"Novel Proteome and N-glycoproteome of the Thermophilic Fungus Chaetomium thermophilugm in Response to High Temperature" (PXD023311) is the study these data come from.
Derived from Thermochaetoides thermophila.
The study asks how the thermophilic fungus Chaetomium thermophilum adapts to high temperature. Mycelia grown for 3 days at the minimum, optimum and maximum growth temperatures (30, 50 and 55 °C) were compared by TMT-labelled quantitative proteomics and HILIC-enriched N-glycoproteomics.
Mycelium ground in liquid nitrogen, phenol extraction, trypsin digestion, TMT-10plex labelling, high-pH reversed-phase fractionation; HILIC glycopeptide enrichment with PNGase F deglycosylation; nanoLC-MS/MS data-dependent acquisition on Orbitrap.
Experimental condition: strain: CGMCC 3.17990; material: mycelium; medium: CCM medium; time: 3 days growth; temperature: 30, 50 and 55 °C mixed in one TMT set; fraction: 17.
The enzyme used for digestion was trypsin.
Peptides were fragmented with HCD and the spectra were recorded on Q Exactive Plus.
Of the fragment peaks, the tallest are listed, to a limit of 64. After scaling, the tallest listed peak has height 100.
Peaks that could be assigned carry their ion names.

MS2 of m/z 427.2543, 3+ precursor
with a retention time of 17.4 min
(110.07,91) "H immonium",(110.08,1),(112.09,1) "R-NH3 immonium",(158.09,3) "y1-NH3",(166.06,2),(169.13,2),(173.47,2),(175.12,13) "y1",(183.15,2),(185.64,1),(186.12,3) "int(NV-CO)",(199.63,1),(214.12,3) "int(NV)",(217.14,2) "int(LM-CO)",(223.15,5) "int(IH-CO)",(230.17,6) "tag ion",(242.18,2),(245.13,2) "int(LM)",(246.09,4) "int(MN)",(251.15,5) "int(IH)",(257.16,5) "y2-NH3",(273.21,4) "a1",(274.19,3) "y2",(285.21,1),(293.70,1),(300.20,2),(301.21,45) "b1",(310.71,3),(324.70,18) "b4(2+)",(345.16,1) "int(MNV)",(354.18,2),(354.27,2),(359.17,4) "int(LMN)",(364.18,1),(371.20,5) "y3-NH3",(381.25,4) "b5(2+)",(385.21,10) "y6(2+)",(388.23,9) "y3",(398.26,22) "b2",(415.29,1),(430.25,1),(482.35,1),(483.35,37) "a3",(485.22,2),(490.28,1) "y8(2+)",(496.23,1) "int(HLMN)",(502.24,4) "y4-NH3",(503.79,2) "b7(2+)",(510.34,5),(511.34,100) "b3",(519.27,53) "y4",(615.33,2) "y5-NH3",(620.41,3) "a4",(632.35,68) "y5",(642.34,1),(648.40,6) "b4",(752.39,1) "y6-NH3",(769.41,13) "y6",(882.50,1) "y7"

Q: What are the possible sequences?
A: [TMT6plex]-APIHLMNVR (high)

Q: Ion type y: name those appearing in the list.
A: y1, y2, y3, y4, y5, y6, y7 and y8.